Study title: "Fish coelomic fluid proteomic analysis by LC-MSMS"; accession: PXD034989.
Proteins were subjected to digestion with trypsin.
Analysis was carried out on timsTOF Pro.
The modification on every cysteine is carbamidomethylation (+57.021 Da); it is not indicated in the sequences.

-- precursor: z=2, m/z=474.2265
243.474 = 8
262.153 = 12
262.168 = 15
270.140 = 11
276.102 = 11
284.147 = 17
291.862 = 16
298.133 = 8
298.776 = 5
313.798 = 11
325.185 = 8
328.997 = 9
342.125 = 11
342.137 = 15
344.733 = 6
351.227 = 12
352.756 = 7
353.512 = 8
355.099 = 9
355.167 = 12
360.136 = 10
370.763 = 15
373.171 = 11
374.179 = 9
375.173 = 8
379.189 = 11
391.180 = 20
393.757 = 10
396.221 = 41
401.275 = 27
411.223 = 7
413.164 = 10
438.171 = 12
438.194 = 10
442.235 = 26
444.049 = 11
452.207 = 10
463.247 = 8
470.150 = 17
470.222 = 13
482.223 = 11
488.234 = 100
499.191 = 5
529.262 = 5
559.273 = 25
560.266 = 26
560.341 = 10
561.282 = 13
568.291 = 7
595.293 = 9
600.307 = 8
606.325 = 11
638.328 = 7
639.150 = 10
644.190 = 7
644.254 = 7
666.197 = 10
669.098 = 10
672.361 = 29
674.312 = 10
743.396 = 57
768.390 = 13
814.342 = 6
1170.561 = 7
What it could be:
  GM(+15.99)ALAPEDK (0.99)
Formula: C39H66N10O15S; Backbone bonds with an ion: 5 of 8; Observed mass: 946.438 Da; Stretches of unproven order: G1-M2, E7-K9
Peaks accounted for:
- y3, 391.180
- y4, 488.234
- y5, 559.273
- y6, 672.361
- y7, 743.396
- b3, 276.102
- y3-H2O, 373.171
- y4-H2O, 470.222
- b4-CH4SO, 325.185
- int. LAPE, 411.223
- int. APED, 413.164